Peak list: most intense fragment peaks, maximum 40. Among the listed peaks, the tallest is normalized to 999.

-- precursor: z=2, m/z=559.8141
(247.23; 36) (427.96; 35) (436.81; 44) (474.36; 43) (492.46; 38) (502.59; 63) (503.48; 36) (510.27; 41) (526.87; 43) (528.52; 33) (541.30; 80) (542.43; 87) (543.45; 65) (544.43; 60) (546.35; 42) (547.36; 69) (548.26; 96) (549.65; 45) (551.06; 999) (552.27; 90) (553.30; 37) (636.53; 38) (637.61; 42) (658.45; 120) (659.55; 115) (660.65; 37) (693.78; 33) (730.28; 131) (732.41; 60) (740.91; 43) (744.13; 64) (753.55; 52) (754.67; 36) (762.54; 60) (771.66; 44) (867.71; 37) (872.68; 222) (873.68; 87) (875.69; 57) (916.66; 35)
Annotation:
658.45  y6
771.66  y7 +I
872.68  y8 +T
247.23  b2 +VF
753.55  y7-H2O
916.66  a9
551.06  p-H2O++
Possible peptides: {"VFTIDPVTAR": "firm, 99%"}
Elemental formula: C51H83N13O15; Calculated monoisotopic mass: 1117.6132 Da; Error: +0.4 ppm; Explained intensity: 44%; Bond coverage: 3 of 9; Measured neutral mass: 1117.614 Da

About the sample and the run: organism=Selaginella moellendorffii. The digesting enzyme was trypsin. For these measurements the instrument was Orbitrap Fusion Lumos. Low-resolution MS/MS; allow 0.5 m/z on fragment masses.